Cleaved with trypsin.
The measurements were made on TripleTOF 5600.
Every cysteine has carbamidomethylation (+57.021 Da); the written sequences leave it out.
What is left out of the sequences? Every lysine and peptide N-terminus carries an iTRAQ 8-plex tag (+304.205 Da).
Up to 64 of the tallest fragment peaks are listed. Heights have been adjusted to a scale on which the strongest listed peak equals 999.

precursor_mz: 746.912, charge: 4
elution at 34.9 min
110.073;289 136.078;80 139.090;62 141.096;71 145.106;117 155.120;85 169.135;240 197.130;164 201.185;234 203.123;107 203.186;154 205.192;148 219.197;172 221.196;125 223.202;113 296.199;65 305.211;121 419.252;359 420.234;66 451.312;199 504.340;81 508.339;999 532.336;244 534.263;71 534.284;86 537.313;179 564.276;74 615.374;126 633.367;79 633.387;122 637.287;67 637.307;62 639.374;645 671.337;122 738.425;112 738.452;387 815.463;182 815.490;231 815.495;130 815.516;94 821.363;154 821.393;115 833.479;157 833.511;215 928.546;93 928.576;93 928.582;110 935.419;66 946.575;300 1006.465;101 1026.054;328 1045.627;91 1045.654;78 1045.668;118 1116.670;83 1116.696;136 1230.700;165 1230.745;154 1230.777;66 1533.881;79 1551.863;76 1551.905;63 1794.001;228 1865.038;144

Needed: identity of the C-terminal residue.
The residue is lysine (K).

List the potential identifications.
{"NITLSLVANPSHLEAADPVVMGK": "90%"}

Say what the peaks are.
110.073 → Imm-H
169.135 → int PV-CO
197.130 → int PV
305.211 → intact tag
419.252 → b1
451.312 → y1
504.340 → a2
508.339 → y2
532.336 → b2
564.276 → int PSHLE
615.374 → b3-H2O
633.387 → b3
639.374 → y3
738.452 → y4
815.495 → b5-H2O
833.511 → b5
928.576 → b6-H2O
946.575 → b6
1026.054 → b17^2
1045.654 → b7
1116.696 → b8
1230.745 → b9
1533.881 → b12-H2O
1551.863 → b12
1794.001 → b14
1865.038 → b15

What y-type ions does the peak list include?
y1, y2, y3 and y4.

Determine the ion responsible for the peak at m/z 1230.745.
m/z 1230.745 is identified as b9, representing the first 9 residues (NITLSLVAN), charge 1+.

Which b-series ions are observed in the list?
b1, b2, b3, b5, b6, b7, b8, b9, b12, b14, b15 and b17.

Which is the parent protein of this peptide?
2-oxoglutarate dehydrogenase complex component E1 (OGDH, A0ABI7XWC9), residues 557 to 579.